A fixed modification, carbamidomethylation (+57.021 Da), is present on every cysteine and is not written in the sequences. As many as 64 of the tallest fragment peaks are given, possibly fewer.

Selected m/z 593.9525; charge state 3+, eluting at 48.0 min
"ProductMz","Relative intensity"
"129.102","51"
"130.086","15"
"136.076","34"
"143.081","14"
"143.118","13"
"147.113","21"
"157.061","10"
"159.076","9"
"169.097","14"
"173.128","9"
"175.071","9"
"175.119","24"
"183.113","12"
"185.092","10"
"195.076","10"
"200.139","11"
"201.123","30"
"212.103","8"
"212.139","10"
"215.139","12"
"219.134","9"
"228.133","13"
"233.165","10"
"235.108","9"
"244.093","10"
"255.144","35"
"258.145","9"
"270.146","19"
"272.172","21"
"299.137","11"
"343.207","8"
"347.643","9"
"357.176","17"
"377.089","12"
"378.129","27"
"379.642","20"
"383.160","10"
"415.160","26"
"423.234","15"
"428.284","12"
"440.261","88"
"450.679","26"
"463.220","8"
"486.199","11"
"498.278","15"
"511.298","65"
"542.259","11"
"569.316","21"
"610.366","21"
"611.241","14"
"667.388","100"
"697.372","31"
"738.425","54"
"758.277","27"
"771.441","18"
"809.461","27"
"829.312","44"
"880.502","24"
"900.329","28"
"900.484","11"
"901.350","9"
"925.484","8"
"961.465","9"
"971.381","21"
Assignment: AAHDTDM(+15.99)AAAAAGVAPAPR (confidence 99%)
Monoisotopic mass: 1778.8370 Da | Share of listed intensity explained: 54% | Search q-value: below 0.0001 | Observed mass: 1778.836 Da | Stretches of unproven order: H3-D6
Explained peaks: 175.12 = y1; 272.17 = y2; 343.21 = y3; 440.26 = y4; 511.30 = y5; 610.37 = y6; 667.39 = y7; 738.43 = y8; 809.46 = y9; 880.50 = y10; 143.08 = b2; 611.24 = b6; 758.28 = b7; 379.64 = b7²⁺; 829.31 = b8; 415.16 = b8²⁺; 450.68 = b9²⁺; 971.38 = b10; 486.20 = b10²⁺; 255.14 = y2-NH3; 423.23 = y4-NH3; 169.10 = int AP; 228.13 = int AGV

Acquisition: The sample derives from Danio rerio. Proteomics of 6 day old zebrafish larvae comparing a stable C9orf72 knockdown line (C9-miR, synthetic miRNA) with wild-type siblings. The study asks how reduced C9orf72 function alters the larval proteome in an ALS/FTD model. Recorded for this sample: material: whole larvae; time: 6 days post fertilization. Proteins were proteolysed with trypsin. The mass spectrometer was Q Exactive.